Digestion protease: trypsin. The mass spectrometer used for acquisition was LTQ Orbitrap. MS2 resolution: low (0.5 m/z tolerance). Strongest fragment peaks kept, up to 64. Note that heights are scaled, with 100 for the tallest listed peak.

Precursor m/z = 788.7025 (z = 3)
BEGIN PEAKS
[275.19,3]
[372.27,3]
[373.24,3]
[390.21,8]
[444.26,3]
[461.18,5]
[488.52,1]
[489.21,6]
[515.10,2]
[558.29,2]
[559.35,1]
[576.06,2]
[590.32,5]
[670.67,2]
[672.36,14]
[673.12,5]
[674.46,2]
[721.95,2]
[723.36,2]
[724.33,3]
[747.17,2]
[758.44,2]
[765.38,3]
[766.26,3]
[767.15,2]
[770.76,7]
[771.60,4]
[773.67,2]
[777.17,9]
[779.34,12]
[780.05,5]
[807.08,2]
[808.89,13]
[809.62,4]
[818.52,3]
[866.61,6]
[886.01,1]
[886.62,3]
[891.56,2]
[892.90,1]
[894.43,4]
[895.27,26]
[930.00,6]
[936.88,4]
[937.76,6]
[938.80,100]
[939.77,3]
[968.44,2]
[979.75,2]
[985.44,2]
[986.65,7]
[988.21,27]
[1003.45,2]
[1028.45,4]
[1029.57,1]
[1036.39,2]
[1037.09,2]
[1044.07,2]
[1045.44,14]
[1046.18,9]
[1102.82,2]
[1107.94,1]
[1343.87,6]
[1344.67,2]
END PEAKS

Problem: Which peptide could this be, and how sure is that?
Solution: C(cam)NDVSGDSSVPVLHC(cam)NEVIEK(+6), 99%

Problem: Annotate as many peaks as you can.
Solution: {"275.19": "b2", "372.27": "b3-H2O", "390.21": "b3", "489.21": "b4", "672.36": "y11(2+)", "765.38": "y13(2+)", "808.89": "y14(2+)", "866.61": "y15(2+)", "894.43": "a9", "895.27": "y16(2+)", "938.80": "y17(2+)", "988.21": "y18(2+)", "1045.44": "y19(2+)", "1343.87": "y11"}

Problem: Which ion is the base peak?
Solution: The annotation at m/z 938.80 is y17(2+), which stands for the last 17 residues (SGDSSVPVLHCNEVIEK), charge 2+.